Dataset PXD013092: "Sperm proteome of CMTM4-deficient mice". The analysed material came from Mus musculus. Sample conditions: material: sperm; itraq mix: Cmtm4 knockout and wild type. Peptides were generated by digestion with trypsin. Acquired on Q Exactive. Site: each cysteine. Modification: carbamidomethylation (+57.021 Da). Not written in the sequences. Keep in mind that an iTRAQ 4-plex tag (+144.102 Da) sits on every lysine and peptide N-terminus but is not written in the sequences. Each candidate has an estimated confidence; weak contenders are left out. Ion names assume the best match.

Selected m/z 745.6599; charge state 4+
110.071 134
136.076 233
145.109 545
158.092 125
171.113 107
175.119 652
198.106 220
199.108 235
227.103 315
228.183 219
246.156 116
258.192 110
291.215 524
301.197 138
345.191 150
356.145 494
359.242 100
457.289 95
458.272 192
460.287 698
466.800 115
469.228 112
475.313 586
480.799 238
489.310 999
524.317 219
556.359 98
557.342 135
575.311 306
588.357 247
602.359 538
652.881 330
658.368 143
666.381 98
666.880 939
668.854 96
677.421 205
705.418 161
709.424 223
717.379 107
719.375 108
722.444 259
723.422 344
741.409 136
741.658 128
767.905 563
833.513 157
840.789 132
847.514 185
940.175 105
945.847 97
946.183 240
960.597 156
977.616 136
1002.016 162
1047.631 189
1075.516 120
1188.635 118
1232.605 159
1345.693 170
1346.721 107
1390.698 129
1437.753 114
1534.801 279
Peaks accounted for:
ion	m/z
y1	175.119
y2	246.156
y3	359.242
y4	460.287
y5	575.311
y6	847.514
y7	960.597
y7(2+)	480.799
y8	1047.631
y8(2+)	524.317
y10(2+)	668.854
y11	1437.753
y11(2+)	719.375
y12	1534.801
y12(2+)	767.905
y16(2+)	1002.016
b5	705.418
b6	977.616
b6(2+)	489.310
b8(2+)	602.359
b9(2+)	666.880
b10(2+)	723.422
b18(3+)	840.789
y1-NH3	158.092
b9-NH3(2+)	658.368
a5	677.421
parent-NH3(4+)	741.409
GL internal	171.113
PT internal	199.108
PE internal	227.103
PEE internal	356.145
PEEL internal	469.228
imm Y	136.076
intact tag	145.109
parent-NH3(4+) 13C	741.658
Match: RYAGLKPEELPTCESLKDTIAR
Estimated probability: 99%
Chemical formula: C122[13C]9H219N34[15N]3O39S | Intensity explained: 65% | Bond coverage: 15 of 21